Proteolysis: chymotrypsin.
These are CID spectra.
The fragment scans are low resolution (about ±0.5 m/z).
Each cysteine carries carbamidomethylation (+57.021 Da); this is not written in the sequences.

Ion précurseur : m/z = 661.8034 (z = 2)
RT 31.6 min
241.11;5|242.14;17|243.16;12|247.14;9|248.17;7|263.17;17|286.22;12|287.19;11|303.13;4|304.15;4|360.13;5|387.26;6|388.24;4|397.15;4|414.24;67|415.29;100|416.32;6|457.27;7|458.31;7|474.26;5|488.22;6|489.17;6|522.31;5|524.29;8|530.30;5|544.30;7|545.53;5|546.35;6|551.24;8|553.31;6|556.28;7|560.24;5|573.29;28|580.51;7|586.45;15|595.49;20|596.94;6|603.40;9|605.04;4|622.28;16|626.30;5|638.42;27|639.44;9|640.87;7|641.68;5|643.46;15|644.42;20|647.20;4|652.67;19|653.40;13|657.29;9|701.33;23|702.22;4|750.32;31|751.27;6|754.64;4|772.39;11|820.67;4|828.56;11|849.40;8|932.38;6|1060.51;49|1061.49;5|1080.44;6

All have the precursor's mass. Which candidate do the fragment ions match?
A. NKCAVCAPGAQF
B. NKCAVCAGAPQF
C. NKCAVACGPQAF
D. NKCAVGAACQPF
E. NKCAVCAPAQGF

Select D (NKCAVGAACQPF). Matches (b and y ions) = 7 for A, 8 for B, 8 for C, 15 for D and 8 for E.

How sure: 99%
Peak labels: y2 (263.17); y4 (551.24); y5 (622.28); y7 (750.32); y8 (849.40); y10 (1080.44); b2 (243.16); b4 (474.26); b5 (573.29); b7 (701.33); b8 (772.39); b9 (932.38); b10 (1060.51); b4-NH3 (457.27); b5-NH3 (556.28); p-H2O(2+) (652.67); b7 13C (702.22); y7 13C (751.27); b10 13C (1061.49)